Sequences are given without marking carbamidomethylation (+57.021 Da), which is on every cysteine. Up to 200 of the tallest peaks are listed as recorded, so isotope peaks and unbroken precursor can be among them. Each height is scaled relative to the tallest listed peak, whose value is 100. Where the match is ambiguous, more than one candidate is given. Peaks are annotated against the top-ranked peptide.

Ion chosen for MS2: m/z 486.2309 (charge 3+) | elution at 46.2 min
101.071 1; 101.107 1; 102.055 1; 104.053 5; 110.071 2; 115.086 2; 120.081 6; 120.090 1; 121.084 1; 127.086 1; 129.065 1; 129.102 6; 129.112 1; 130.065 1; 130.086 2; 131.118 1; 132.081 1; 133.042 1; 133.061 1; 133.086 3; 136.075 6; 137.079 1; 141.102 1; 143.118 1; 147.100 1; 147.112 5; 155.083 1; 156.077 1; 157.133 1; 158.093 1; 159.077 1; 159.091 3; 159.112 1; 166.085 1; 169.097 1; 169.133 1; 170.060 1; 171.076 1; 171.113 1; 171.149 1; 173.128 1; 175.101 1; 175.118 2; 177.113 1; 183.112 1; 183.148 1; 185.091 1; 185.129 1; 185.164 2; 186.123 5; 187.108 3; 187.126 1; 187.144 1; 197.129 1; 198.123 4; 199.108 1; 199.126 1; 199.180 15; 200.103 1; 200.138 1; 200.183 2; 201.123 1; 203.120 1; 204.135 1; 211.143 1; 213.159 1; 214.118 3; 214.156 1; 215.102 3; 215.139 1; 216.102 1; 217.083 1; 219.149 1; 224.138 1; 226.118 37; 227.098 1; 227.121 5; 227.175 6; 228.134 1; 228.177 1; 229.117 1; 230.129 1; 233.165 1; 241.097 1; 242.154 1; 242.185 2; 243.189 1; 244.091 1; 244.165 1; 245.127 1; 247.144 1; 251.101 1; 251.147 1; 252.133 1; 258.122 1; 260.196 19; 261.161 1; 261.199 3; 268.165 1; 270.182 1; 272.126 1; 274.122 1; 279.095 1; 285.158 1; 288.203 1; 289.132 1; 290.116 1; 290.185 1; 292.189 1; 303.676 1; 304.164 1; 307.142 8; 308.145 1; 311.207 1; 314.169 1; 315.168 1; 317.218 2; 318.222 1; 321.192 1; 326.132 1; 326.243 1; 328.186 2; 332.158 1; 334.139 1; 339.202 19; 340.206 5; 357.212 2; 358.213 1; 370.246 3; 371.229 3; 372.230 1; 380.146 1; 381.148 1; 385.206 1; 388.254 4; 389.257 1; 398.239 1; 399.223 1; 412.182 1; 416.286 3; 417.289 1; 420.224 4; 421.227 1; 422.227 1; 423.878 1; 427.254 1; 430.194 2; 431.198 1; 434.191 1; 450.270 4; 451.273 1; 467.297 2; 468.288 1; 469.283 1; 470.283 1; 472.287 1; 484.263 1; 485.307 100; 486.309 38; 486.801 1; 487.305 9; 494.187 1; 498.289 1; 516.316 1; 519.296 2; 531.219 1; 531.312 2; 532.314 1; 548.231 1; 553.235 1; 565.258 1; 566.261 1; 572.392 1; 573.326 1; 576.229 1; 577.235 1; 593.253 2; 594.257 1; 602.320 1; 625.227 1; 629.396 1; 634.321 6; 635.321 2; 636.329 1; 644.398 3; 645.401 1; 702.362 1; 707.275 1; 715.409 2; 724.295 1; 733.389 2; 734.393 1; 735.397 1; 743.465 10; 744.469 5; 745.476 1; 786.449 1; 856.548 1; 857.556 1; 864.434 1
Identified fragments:
147.11 y1 +K
307.14 y2 +C
420.22 y3 +I
519.30 y4 +V
634.32 y5 +D
733.39 y6 +V
864.43 y7 +M
214.12 b2 +NV
315.17 b3 +T
430.19 b4 +D
593.25 b5 +Y
724.30 b6 +M
129.10 y1-H2O
130.09 y1-NH3
289.13 y2-H2O
290.12 y2-NH3
412.18 b4-H2O
576.23 b5-NH3
707.28 b6-NH3
186.12 a2
565.26 a5
101.11 immonium K
104.05 immonium M
133.04 immonium C(cam)
136.08 immonium Y
137.08 immonium Y isotope
187.13 a2 isotope
308.15 y2 isotope
421.23 y3 isotope
422.23 y3 2nd isotope
431.20 b4 isotope
566.26 a5 isotope
577.24 b5-NH3 isotope
594.26 b5 isotope
635.32 y5 isotope
636.33 y5 2nd isotope
734.39 y6 isotope
735.40 y6 2nd isotope
What it could be:
1. NVTDYMVDVICK (secure)
Mods: only the fixed ones
Monoisotopic mass: 1455.6738 Da
Mass error: -2.0 ppm
Intensity explained: 15%
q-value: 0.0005
Organism: Arabidopsis thaliana
Precursor neutral mass: 1455.671 Da

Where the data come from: Source organism: Arabidopsis thaliana. The study looks for proteins that interact with QQS in Arabidopsis anthers at flower stages 12-15. Anthers from plants overexpressing tagged QQS (35S:QQS-Flag or 35S:QQS-GFP) and from wild type were immunoprecipitated with anti-FLAG or anti-GFP and analysed by MS. Wild type serves as the background control for each tag. Sample conditions: material: anthers; time: flower stage 12-15; genotype: QQS overexpression (35S:QQS-Flag); extract: anti-FLAG immunoprecipitation. The protease used was trypsin. The instrument was LTQ, and the fragmentation method was HCD.